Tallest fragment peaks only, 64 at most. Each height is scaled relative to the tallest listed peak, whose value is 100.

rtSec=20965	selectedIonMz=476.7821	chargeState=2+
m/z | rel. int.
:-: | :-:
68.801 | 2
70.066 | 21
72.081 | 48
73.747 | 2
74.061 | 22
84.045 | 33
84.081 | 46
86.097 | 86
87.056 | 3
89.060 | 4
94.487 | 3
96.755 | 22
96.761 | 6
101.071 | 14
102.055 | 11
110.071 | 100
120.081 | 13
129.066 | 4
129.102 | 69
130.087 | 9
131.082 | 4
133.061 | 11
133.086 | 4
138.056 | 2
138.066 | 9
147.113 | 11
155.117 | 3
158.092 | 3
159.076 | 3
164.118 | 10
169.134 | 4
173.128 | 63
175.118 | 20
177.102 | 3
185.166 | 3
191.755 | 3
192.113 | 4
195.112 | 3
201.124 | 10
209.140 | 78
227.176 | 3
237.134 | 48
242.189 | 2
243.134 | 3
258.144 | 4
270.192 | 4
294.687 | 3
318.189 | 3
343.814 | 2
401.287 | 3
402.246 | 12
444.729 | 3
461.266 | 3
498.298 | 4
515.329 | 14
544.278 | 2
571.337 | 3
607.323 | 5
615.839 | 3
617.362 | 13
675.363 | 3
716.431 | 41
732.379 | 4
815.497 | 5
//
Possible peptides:
1) HVVSEIIR (confident, 99%)
Mods: none | Bonds covered: 5 of 7 | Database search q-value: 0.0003 | Protein: Galactokinase (TRIADDRAFT_53667, B3RPU6) | Protein positions: 276-283 | Neutral mass: 951.550 Da | Residues the ladder does not order: S4-E5
Ions assigned: 175.118 y1 | 401.287 y3 | 617.362 y5 | 716.431 y6 | 815.497 y7 | 237.134 b2 | 158.092 y1-NH3 | 270.192 y2-H2O | 318.189 b3-H2O | 209.140 a2 | 227.176 int(II) | 243.134 int(EI) | 72.081 immonium V | 84.045 immonium E-H2O | 86.097 immonium L/I | 102.055 immonium E | 110.071 immonium H

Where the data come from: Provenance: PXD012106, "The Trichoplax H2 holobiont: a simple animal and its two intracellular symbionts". Source organism: Trichoplax sp. H2. Conditions of this sample: material: whole animals. Proteolysis: trypsin. The instrument in this experiment was Q Exactive; ions were fragmented by HCD.